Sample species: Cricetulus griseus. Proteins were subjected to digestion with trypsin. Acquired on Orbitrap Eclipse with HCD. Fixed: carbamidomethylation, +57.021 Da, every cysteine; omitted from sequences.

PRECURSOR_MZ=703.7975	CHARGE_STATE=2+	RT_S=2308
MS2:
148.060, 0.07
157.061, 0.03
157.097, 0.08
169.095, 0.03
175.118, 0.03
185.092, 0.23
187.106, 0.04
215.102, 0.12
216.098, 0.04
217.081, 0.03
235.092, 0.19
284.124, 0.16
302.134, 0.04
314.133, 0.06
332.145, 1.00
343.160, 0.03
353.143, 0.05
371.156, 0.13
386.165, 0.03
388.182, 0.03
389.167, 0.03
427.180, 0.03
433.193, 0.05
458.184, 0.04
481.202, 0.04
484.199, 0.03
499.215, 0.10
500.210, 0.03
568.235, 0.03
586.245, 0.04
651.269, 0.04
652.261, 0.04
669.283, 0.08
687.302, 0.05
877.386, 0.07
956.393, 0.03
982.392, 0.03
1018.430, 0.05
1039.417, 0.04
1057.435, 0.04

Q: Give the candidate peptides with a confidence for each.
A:
1) VDSSPADSQSTPSE: 99%

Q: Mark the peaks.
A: {"y1 +E": 148.060, "y2 +S": 235.092, "y3 +P": 332.145, "y4 +T": 433.193, "y10": 1018.430, "b2 +VD": 215.102, "b3 +S": 302.134, "b4 +S": 389.167, "y2-H2O": 217.081, "y3-H2O": 314.133, "b3-H2O": 284.124, "b4-H2O": 371.156, "b10-H2O": 956.393, "b11-H2O": 1057.435, "a2": 187.106, "internal SP-CO": 157.097, "internal PA": 169.095, "internal SP": 185.092, "internal SQ": 216.098, "internal SSPA": 343.160, "internal PADSQ": 499.215, "internal PADSQS": 586.245}

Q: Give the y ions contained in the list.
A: y1, y2, y3, y4 and y10.